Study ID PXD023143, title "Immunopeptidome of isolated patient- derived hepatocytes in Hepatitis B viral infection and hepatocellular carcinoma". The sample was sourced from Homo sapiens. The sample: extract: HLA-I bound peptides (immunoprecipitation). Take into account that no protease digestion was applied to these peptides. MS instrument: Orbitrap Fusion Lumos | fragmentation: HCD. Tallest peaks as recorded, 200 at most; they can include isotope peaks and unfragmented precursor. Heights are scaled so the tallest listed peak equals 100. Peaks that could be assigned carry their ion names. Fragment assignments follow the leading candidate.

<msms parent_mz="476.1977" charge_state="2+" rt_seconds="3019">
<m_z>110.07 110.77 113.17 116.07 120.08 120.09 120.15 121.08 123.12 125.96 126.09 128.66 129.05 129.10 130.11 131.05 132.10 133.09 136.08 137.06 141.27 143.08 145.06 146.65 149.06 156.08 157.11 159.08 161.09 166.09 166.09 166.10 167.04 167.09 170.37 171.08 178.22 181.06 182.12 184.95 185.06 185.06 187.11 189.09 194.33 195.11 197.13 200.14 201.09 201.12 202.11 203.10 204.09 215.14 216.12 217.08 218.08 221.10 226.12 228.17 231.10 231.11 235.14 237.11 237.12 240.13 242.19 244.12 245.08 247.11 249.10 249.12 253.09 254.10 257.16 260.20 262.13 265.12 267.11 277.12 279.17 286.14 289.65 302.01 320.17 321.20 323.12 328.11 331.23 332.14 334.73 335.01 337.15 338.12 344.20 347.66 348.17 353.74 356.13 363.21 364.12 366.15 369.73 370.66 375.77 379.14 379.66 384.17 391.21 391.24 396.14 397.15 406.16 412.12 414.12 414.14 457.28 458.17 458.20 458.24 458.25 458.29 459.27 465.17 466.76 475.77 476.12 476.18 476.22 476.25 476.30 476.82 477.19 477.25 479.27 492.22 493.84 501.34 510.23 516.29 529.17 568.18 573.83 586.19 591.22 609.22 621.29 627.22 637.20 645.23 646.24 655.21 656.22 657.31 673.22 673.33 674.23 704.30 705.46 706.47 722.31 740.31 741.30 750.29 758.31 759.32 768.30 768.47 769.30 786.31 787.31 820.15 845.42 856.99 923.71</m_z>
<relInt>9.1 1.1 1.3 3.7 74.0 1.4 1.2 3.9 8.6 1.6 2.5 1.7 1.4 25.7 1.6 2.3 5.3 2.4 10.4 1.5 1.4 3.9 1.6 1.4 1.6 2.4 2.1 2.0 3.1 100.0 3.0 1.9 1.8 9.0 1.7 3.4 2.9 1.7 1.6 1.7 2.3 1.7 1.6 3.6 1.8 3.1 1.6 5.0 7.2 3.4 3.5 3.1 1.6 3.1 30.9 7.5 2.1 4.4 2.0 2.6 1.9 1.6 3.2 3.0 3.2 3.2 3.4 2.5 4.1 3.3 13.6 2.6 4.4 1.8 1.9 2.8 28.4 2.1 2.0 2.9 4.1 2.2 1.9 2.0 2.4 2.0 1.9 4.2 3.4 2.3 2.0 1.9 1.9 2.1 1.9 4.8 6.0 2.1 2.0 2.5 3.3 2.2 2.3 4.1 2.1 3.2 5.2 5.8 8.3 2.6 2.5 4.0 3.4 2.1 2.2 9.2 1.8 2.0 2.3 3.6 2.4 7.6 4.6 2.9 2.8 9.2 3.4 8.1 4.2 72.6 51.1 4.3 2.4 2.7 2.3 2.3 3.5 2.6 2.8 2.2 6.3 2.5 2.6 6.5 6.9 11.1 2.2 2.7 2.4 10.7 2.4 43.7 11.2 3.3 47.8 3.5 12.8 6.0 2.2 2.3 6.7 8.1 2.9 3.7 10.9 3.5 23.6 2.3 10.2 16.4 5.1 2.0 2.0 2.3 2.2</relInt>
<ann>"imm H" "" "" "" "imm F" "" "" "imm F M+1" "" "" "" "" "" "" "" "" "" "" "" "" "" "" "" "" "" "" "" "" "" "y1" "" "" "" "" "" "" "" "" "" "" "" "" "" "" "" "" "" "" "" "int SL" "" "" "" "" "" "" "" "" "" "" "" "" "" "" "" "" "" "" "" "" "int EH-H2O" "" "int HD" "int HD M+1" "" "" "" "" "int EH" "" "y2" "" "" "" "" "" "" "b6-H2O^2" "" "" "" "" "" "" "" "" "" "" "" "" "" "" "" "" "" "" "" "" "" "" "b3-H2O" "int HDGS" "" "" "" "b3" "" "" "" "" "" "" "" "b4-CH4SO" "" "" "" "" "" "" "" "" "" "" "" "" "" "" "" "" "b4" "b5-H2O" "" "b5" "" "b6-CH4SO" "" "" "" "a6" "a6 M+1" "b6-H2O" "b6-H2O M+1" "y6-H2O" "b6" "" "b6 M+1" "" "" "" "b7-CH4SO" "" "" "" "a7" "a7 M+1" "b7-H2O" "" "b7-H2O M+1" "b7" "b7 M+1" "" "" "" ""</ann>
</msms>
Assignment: M(+15.99)EHDGSLF
Assignment confidence: near certain, 99%
Theoretical neutral mass: 950.3804 Da
Share of listed intensity explained: 43%
Backbone bonds with an ion: 5 of 7
Protein match: Hypoxia-inducible factor 1-alpha (HIF1A, Q16665)
Location: 722-729
Taxon: Homo sapiens